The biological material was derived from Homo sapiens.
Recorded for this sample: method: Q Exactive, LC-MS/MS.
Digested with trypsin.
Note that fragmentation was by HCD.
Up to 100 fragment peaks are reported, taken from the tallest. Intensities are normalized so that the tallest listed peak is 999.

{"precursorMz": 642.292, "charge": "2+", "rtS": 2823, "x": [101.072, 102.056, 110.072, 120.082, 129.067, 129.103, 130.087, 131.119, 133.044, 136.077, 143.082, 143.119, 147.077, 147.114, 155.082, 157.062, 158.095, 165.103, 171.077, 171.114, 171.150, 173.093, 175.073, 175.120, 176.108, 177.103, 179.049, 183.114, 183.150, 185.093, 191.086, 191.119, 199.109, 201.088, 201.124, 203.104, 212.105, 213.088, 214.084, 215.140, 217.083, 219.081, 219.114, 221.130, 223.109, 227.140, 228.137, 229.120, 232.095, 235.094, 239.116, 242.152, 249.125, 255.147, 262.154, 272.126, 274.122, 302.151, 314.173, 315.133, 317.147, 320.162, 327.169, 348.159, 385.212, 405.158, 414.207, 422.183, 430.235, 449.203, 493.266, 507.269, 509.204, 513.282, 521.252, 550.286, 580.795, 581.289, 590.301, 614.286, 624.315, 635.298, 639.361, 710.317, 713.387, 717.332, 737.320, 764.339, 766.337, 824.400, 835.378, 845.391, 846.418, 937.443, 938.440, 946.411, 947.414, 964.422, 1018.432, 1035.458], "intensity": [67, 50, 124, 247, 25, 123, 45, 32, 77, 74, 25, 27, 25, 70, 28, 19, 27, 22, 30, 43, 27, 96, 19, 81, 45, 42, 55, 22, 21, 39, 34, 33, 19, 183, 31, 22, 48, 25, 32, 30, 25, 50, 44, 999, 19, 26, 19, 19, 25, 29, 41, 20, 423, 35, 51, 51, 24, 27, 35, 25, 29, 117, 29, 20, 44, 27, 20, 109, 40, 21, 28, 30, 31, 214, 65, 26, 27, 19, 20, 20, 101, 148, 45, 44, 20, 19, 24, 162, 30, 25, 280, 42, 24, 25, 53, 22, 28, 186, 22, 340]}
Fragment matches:
Imm-E	102.06
Imm-F	120.08
Imm-C(cam)	133.04
y1-NH3	158.10
int AE-CO	173.09
y1	175.12
int FA-CO	191.12
int AE	201.09
int FA	219.11
a2	221.13
b2	249.13
y2	262.15
int AEA	272.13
b3-H2O	302.15
int AQ[Deamidated]N	315.13
b3	320.16
int FAE	348.16
y3-NH3	405.16
y3	422.18
b4	449.20
y4	521.25
y5	635.30
y6	764.34
y7	835.38
y8-H2O	946.41
y8	964.42
y9-NH3	1018.43
y9	1035.46
Candidates, best first:
  TFAEAQ[Deamidated]NVC[Carbamidomethyl]SR | 98%
Modifications: deamidation on Q6 and carbamidomethylation on C9; Elemental formula: C52H82N16O20S; Matched intensity: 59%; Protein match: Proteoglycan 3 (PRG3, Q9Y2Y8); Protein positions: 120-130; Taxon: Homo sapiens; Neutral mass: 1282.569 Da; Order not fixed by the main ion series: T1-F2